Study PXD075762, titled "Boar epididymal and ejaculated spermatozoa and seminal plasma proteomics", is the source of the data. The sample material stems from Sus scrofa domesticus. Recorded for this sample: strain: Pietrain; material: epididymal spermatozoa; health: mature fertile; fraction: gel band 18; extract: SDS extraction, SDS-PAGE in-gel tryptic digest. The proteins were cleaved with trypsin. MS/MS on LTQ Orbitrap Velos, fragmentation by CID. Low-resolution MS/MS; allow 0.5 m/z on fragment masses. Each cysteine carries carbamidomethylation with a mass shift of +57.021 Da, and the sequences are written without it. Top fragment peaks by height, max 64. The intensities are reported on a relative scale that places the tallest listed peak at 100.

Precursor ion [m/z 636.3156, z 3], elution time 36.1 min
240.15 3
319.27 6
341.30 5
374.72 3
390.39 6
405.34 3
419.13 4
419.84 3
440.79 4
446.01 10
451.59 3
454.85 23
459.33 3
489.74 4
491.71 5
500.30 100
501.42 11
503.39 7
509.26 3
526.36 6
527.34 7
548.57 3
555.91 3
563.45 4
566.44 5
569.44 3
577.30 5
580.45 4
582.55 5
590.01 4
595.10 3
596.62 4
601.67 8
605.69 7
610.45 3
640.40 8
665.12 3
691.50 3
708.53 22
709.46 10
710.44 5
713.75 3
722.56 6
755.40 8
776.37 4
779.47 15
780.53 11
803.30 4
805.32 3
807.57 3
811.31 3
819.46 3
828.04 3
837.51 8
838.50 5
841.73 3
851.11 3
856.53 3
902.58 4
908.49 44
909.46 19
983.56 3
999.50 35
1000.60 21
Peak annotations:
| m/z | ion |
|---|---|
| 526.36 | y4 |
| 640.40 | y5 |
| 755.40 | y6 |
| 999.50 | y8 |
| 500.30 | y8++ |
| 566.44 | b6 |
| 708.53 | b8 |
| 779.47 | b9 |
| 390.39 | b9++ |
| 908.49 | b10 |
| 454.85 | b10++ |
| 503.39 | b11++ |
| 509.26 | y4-NH3 |
| 446.01 | b10-H2O++ |
| 709.46 | b8 isotope |
| 909.46 | b10 isotope |
| 1000.60 | y8 isotope |
First choice: KPTPAAAAAEPFDNSTYR (0.99)
Mods: none
Calculated monoisotopic mass: 1905.9221 Da
Mass error: +1.5 ppm
Intensity explained: 63%
Backbone bonds with an ion: 8 of 17
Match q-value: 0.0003
From protein: NADH dehydrogenase [ubiquinone] flavoprotein 3, mitochondrial (A0A480TFA5)
Position in protein: 82-99
Species: Sus scrofa
Measured neutral mass: 1905.925 Da
Residues the ladder does not order: K1-A6, S15-R18